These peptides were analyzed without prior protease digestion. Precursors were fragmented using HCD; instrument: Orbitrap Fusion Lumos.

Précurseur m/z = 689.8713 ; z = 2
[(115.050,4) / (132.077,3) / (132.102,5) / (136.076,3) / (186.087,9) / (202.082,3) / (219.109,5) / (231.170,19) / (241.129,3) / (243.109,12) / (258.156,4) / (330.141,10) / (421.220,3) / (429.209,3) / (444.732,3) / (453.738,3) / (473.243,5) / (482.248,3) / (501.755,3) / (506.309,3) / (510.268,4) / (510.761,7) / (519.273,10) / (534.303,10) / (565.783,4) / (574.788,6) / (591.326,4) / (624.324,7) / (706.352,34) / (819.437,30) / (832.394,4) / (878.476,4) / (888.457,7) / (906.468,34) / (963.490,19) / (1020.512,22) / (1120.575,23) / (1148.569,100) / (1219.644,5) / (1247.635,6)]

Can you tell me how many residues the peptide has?
13 residues in total.

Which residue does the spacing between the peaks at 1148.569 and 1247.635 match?
The gap comes to 99.066. The residue that fits is valine (V), residue mass 99.068.

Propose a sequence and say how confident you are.
TRYLGDLSGGQVL
Reliability: very high, 99%
Runners-up: n/a

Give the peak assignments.
115.050 int GG; 132.102 y1; 136.076 imm. Y; 186.087 int GQ; 202.082 int SGG; 231.170 y2; 241.129 b2-NH3; 243.109 int GGQ; 258.156 b2; 330.141 int SGGQ; 421.220 b3; 444.732 b8-H2O 2+; 453.738 b8 2+; 473.243 b9-H2O 2+; 482.248 b9 2+; 501.755 b10-H2O 2+; 506.309 a4; 510.761 b10 2+; 534.303 b4; 565.783 b11-H2O 2+; 574.788 b11 2+; 591.326 b5; 624.324 b12 2+; 706.352 b6; 819.437 b7; 878.476 a8; 888.457 b8-H2O; 906.468 b8; 963.490 b9; 1020.512 b10; 1120.575 a11; 1148.569 b11; 1219.644 a12; 1247.635 b12

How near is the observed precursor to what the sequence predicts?
From the calculated m/z, 689.8699, an error of +2.0 ppm follows.

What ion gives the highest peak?
What appears at m/z 1148.569 is b11, namely the first 11 residues (TRYLGDLSGGQ), charge 1+.

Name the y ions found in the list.
y1 and y2.

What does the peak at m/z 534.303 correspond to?
At m/z 534.303 the ion is b4, which denotes the first 4 residues (TRYL), charge 1+.